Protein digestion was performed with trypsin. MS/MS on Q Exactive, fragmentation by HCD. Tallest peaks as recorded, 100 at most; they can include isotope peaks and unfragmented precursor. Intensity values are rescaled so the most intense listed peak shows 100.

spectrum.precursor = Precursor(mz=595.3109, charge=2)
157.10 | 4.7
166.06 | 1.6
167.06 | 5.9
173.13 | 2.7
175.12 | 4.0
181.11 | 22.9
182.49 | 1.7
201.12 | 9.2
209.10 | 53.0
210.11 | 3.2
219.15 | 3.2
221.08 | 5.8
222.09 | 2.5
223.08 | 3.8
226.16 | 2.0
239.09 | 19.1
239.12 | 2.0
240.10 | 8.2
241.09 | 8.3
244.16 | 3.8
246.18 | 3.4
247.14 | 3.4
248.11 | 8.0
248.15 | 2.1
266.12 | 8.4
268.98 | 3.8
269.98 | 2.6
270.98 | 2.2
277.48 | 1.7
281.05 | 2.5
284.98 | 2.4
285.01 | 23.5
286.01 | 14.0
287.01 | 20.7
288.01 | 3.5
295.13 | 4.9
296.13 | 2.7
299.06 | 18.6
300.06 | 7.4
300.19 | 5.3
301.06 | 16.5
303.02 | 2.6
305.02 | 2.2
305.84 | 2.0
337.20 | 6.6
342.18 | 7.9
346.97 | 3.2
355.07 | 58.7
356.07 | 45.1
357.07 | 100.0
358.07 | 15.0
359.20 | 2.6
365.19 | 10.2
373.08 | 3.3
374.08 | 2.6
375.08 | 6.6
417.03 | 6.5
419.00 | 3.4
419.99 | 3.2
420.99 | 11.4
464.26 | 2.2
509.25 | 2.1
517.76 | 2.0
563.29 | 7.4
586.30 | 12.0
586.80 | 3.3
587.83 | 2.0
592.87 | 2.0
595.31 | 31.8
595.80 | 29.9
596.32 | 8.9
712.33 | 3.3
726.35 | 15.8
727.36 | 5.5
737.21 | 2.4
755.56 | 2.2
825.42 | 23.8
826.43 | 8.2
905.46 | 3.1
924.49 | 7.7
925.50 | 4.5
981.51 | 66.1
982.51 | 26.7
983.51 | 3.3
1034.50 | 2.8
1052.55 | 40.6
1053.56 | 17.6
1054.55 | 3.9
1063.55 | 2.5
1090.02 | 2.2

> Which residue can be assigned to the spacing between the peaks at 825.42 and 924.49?
Peak-to-peak difference 99.07; matches valine (V), residue mass 99.07.

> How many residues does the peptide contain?
Peptide length = 11 residues.

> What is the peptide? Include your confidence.
- HAGVVYGFPSR (very strong)

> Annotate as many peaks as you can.
157.10 internal GV, 175.12 y1, 181.11 a2, 209.10 b2, 210.11 b2 M+1, 248.11 b3-H2O, 266.12 b3, 337.20 a4, 342.18 y3-NH3, 359.20 y3, 365.19 b4, 464.26 b5, 563.29 y5, 586.30 p-H2O^2+, 586.80 p-H2O^2+ M+1, 595.31 p^2+, 726.35 y6, 727.36 y6 M+1, 825.42 y7, 826.43 y7 M+1, 924.49 y8, 925.50 y8 M+1, 981.51 y9, 982.51 y9 M+1, 1052.55 y10, 1053.56 y10 M+1, 1054.55 y10 M+2